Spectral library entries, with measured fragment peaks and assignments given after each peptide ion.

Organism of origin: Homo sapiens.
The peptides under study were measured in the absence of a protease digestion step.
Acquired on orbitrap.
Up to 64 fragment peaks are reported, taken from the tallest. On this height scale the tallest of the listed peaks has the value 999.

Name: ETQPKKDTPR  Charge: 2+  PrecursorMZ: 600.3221
m/z 84.044 (I=27) = E-H2O immonium
m/z 101.072 (I=112) = Q immonium
m/z 102.056 (I=10) = a1
m/z 129.066 (I=11)
m/z 129.102 (I=36)
m/z 175.120 (I=22) = y1
m/z 185.093 (I=13)
m/z 195.077 (I=35)
m/z 203.103 (I=14) = a2
m/z 212.104 (I=14) = internal TQ-H2O
m/z 213.088 (I=38) = b2-H2O
m/z 226.155 (I=68) = internal PK
m/z 230.114 (I=27) = internal TQ
m/z 231.098 (I=11) = b2
m/z 272.172 (I=23) = y2
m/z 297.120 (I=11)
m/z 323.136 (I=26)
m/z 329.193 (I=21)
m/z 341.146 (I=40) = b3-H2O
m/z 354.250 (I=10) = internal PKK
m/z 372.724 (I=13) = y6^2
m/z 373.220 (I=132) = y3
m/z 476.274 (I=51) = y8-H2O^2
m/z 488.248 (I=45) = y4
m/z 569.804 (I=16)
m/z 582.812 (I=16)
m/z 583.302 (I=20)
m/z 591.819 (I=11)
m/z 616.342 (I=93) = y5
m/z 744.437 (I=43) = y6
m/z 809.420 (I=30) = b7-H2O
m/z 810.412 (I=10)
m/z 821.445 (I=27)
m/z 822.436 (I=10)
m/z 823.463 (I=11)
m/z 827.433 (I=55) = b7
m/z 841.493 (I=662) = y7
m/z 952.524 (I=173) = y8-NH3
m/z 969.539 (I=16)
m/z 1070.599 (I=93) = y9
m/z 1116.558 (I=43)
m/z 1134.574 (I=13)
m/z 1155.615 (I=30)
m/z 1163.613 (I=72)
m/z 1181.628 (I=611)
m/z 1199.640 (I=999) = parent
Confidence: 99%

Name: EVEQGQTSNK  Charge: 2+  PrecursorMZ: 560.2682
m/z 84.045 (I=135) = E-H2O immonium
m/z 84.082 (I=52) = K-NH3 immonium
m/z 101.072 (I=112) = Q immonium
m/z 102.056 (I=318) = a1
m/z 129.066 (I=64)
m/z 129.103 (I=214) = y1-H2O
m/z 130.050 (I=28)
m/z 130.087 (I=36) = y1-NH3
m/z 147.076 (I=48)
m/z 147.113 (I=71) = y1
m/z 156.102 (I=31)
m/z 183.113 (I=604)
m/z 186.088 (I=46) = internal QG
m/z 201.124 (I=889) = a2
m/z 211.108 (I=370) = b2-H2O
m/z 226.119 (I=44)
m/z 229.119 (I=187) = b2
m/z 240.098 (I=250) = internal EQ-H2O
m/z 241.081 (I=14)
m/z 244.129 (I=42) = y2-NH3
m/z 258.109 (I=102) = internal EQ
m/z 261.156 (I=153) = y2
m/z 287.136 (I=17) = internal GQT
m/z 297.119 (I=79)
m/z 312.156 (I=50)
m/z 314.145 (I=70) = internal QGQ
m/z 331.162 (I=16) = y3-NH3
m/z 340.151 (I=132) = b3-H2O
m/z 348.188 (I=280) = y3
m/z 357.177 (I=58) = internal VEQ
m/z 358.161 (I=13) = b3
m/z 364.670 (I=14)
m/z 381.691 (I=24) = y7^2
m/z 408.153 (I=46)
m/z 414.200 (I=19) = internal VEQG
m/z 420.684 (I=15)
m/z 425.178 (I=36)
m/z 428.205 (I=13)
m/z 431.225 (I=19) = y4-H2O
m/z 432.215 (I=16)
m/z 449.236 (I=375) = y4
m/z 468.214 (I=21) = b4-H2O
m/z 471.186 (I=14)
m/z 508.223 (I=13)
m/z 525.230 (I=31) = b5-H2O
m/z 542.259 (I=25)
m/z 551.252 (I=13)
m/z 577.297 (I=85) = y5
m/z 599.273 (I=18)
m/z 616.300 (I=23) = y6-H2O
m/z 617.290 (I=70) = y6-NH3
m/z 634.316 (I=999) = y6
m/z 727.338 (I=23)
m/z 728.322 (I=21)
m/z 744.359 (I=243) = y7-H2O
m/z 745.347 (I=339) = y7-NH3
m/z 762.375 (I=281) = y7
m/z 821.345 (I=25)
m/z 838.373 (I=42)
m/z 856.379 (I=149)
m/z 873.406 (I=261) = y8-H2O
m/z 891.417 (I=630) = y8
m/z 1044.480 (I=14)
m/z 1051.446 (I=70)
Confidence: 99%